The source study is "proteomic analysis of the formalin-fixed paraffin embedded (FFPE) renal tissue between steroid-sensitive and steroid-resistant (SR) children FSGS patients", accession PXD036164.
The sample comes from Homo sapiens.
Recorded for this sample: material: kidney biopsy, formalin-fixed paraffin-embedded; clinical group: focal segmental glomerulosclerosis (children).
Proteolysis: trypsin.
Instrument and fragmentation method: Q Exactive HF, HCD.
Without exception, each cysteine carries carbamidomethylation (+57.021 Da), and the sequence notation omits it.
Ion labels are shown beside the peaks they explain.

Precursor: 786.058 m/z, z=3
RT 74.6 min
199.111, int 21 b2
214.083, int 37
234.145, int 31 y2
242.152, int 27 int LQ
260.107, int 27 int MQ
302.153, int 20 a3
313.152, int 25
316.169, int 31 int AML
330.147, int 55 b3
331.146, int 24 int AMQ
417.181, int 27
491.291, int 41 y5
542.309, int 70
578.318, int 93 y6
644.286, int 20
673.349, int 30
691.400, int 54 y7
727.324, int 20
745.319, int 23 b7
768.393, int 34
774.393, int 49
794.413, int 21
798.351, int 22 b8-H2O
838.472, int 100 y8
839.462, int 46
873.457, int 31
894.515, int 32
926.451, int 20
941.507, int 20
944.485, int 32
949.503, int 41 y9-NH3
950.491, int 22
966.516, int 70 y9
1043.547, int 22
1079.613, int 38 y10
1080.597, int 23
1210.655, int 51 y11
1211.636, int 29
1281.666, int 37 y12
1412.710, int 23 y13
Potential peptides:
1. [Formyl]-VAMQDATAQMAMLQFISSGLSK (high, 85%)
Matched intensity: 58% | Bond coverage: 13 of 21 | Protein match: Aconitate hydratase, mitochondrial (ACO2, Q99798) | Residues: 96-117 | Organism: Homo sapiens | Order not fixed by the main ion series: V1-A2, Q4-T7, A8-Q9, S18-L20, S21-K22